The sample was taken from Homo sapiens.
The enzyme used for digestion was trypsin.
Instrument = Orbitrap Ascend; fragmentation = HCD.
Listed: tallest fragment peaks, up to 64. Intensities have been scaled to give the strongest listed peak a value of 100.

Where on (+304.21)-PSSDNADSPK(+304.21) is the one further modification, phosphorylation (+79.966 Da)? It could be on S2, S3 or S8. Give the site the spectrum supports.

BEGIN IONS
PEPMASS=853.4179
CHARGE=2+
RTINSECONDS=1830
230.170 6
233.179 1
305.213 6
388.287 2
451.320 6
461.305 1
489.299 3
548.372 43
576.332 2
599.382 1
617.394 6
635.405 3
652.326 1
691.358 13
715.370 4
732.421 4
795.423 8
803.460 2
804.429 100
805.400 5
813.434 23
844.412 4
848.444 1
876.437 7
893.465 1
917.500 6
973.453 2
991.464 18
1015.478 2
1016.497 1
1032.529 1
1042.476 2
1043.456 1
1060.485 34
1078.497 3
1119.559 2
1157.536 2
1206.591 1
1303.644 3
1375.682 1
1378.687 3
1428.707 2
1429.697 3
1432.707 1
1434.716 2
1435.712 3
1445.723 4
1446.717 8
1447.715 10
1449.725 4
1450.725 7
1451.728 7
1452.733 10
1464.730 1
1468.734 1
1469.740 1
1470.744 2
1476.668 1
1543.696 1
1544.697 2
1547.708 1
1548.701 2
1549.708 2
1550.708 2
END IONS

The evidence from b4 at 691.358, b6 at 876.437 and b7 at 991.464 fits S8 and not S3. Compatible with b4 at 691.358, b6 at 876.437 and b7 at 991.464: S8. Not compatible: S2. (+304.21)-PSSDNADS(+79.97)PK(+304.21), with S8 as the site.

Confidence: firm, 99%
Peak annotations: 451.320 y1, 548.372 y2, 715.370 y3, 1015.478 y6, 489.299 b2, 576.332 b3, 691.358 b4, 805.400 b5, 876.437 b6, 991.464 b7, 617.394 y3-H3PO4, 732.421 y4-H3PO4, 803.460 y5-H3PO4, 917.500 y6-H3PO4, 1032.529 y7-H3PO4, 1119.559 y8-H3PO4, 1206.591 y9-H3PO4, 973.453 b7-H2O, 1060.485 b8-H3PO4, 1157.536 b9-H3PO4, 461.305 a2, 848.444 a6, 804.429 precursor-H3PO4++, 844.412 precursor-H2O++, 305.213 tag ion